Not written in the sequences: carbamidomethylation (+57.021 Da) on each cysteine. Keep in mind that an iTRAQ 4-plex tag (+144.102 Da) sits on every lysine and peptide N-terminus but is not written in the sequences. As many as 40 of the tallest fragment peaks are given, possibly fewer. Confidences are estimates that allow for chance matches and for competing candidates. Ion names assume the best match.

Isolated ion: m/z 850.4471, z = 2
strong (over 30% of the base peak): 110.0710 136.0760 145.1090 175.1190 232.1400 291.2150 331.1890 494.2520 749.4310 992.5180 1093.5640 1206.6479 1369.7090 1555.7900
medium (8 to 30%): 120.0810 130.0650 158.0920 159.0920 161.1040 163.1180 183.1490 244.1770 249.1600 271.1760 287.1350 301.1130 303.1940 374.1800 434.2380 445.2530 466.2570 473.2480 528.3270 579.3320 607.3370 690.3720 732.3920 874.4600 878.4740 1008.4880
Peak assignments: y1+ = 175.12; y6+ = 749.43; y7+ = 878.47; y8+ = 992.52; y9+ = 1093.56; y10+ = 1206.65; y11+ = 1369.71; b1+ = 331.19; b2+ = 494.25; b3+ = 607.34; b7+ = 1008.49; y1-NH3+ = 158.09; y2-NH3+ = 271.18; y3-NH3+ = 434.24; b4-H2O+ = 690.37; a1+ = 303.19; a2+ = 466.26; internal-NEG = 301.11; Imm-Y = 136.08; Imm-W = 159.09; whole tag = 145.11
Possible peptides:
  WYLTNEGIQYLR | confident
PTMs: only the fixed ones | Intensity explained: 64% | Bonds covered: 8 of 11 | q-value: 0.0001

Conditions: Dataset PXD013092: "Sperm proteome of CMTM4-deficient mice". Species of origin: Mus musculus. Recorded for this sample: material: sperm; itraq mix: Cmtm4 knockout and wild type. Proteins were proteolysed with trypsin. Acquired on Q Exactive.